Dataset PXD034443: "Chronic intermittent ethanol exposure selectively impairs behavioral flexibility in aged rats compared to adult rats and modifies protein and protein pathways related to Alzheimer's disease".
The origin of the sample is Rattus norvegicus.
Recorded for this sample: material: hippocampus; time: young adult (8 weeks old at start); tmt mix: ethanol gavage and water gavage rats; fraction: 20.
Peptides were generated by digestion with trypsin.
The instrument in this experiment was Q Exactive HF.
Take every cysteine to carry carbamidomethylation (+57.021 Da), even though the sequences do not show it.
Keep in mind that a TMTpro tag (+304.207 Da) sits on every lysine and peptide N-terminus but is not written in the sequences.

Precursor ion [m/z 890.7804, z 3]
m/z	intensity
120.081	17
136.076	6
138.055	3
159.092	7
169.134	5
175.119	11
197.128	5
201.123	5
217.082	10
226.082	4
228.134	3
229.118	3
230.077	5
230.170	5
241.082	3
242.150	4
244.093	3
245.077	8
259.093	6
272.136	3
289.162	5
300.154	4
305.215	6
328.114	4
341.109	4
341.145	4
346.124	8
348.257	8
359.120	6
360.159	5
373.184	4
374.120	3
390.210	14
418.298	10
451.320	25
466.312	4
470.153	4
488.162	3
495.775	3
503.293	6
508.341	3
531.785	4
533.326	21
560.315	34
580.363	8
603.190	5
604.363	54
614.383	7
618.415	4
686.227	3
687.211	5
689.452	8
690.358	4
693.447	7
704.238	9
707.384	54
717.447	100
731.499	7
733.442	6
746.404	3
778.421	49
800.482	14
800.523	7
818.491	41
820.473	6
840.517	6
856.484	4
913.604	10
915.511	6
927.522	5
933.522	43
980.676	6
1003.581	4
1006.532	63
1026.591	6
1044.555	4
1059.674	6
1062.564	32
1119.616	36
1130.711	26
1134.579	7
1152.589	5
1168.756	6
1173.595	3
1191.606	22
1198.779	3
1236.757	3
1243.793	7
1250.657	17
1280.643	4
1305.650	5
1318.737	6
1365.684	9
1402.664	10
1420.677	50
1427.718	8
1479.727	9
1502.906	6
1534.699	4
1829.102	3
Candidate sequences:
- LDAITDEENDMLDLAFGLTNR: very high
Modified residues: only the fixed ones | Elemental formula: C108[13C]7H185N27[15N]2O41S | Theoretical neutral mass: 2669.3179 Da | Precursor error: +0.5 ppm | Matched intensity: 74% | Species: Rattus norvegicus
Matched peaks: 120.08 F immonium, 175.12 y1, 201.12 internal-LD-CO, 217.08 internal-TD, 226.08 internal-EN-H2O, 229.12 internal-LD, 230.08 internal-ND, 241.08 internal-EE-H2O, 244.09 internal-EN, 245.08 internal-DE, 259.09 internal-EE, 272.14 y2-NH3, 289.16 y2, 300.15 internal-DAI, 305.22 cleaved tag, 328.11 internal-TDE-H2O, 341.11 internal-END-H2O, 346.12 internal-TDE, 359.12 internal-END, 360.16 internal-DML, 373.18 y3-NH3, 374.12 internal-DEE, 390.21 y3, 418.30 b1, 488.16 internal-DEEN, 503.29 y4, 533.33 b2, 560.32 y5, 604.36 b3, 689.45 a4, 690.36 y6-NH3, 707.38 y6, 717.45 b4, 778.42 y7, 800.48 b5-H2O, 818.49 b5, 915.51 b6-H2O, 933.52 b6, 1006.53 y9, 1044.56 b7-H2O, 1062.56 b7, 1119.62 y10, 1173.60 b8-H2O, 1191.61 b8, 1250.66 y11, 1305.65 b9, 1365.68 y12, 1402.66 b10-H2O, 1420.68 b10, 1479.73 y13, 1534.70 b11-NH3